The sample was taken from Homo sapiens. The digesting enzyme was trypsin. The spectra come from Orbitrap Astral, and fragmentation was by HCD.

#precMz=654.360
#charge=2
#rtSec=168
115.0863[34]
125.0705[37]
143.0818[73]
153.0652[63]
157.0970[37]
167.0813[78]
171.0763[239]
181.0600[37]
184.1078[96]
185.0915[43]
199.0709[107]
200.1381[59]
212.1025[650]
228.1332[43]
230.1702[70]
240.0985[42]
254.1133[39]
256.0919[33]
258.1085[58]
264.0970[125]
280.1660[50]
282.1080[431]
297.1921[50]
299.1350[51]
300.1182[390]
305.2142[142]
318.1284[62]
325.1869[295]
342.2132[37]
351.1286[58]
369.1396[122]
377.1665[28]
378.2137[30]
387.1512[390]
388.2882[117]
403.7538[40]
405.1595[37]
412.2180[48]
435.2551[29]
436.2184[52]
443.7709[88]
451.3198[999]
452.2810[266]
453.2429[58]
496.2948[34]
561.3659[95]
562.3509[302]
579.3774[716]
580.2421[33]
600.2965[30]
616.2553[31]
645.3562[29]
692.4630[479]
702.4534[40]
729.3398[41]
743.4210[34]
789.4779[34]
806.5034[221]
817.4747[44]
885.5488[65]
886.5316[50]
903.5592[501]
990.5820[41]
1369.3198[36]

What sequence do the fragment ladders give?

With m/z 654.360 and charge 2+, the precursor has a neutral mass of 1306.705 Da.

From a start of water plus a proton (19.018), the y ions read from the C-terminal end:
y1 451.3198: +432.3020 = K(+304.21)
y2 579.3774: +128.0576 = Q
y3 692.4630: +113.0856 = L/I
y4 806.5034: +114.0404 = N
y5 903.5592: +97.0558 = P
y6 990.5820: +87.0228 = S
Between the last y ion and the whole peptide (MH+): 317.13 = possibly M + W (order not shown)

Take a proton (1.007) as the start and read the b series from the N-terminus:
b? 318.1284: +317.1211 = possibly M + W (order not shown)
b? 405.1595: +87.0311 = S
b? 616.2553: +211.0958 = possibly N + P (order not shown)
b? 729.3398: +113.0845 = L/I
Delta (MH+ - H2O - last b): 560.36 = possibly K(+304.21) + Q (order not shown)

These steps get as far as [317.1211]SPNLQK(tmtpro), leaving the gaps open. Each L may be isoleucine.

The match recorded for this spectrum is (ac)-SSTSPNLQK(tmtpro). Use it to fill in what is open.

(ac)-SST accounts for the 317.1211 gap (calc. 317.122).
The peptide's calculated mass is 1306.705 Da.

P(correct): 99%
Marked peaks:
int(SP-CO): 157.0970
int(SP-H2O): 167.0813
int(PN-CO): 184.1078
int(SP): 185.0915
b2-H2O: 199.0709
int(NL-CO): 200.1381
int(PN): 212.1025
int(NL): 228.1332
int(SPN): 299.1350
b3-H2O: 300.1182
whole tag: 305.2142
b3: 318.1284
int(PNL): 325.1869
a4: 377.1665
b4-H2O: 387.1512
y4++: 403.7538
b4: 405.1595
int(SPNL): 412.2180
y5-NH3++: 443.7709
y1: 451.3198
y5++: 452.2810
int(PNLQ): 453.2429
y2-H2O: 561.3659
y2-NH3: 562.3509
y2: 579.3774
b6: 616.2553
parent-H2O++: 645.3562
y3: 692.4630
b7: 729.3398
y4-NH3: 789.4779
y4: 806.5034
y5-NH3: 886.5316
y5: 903.5592
y6: 990.5820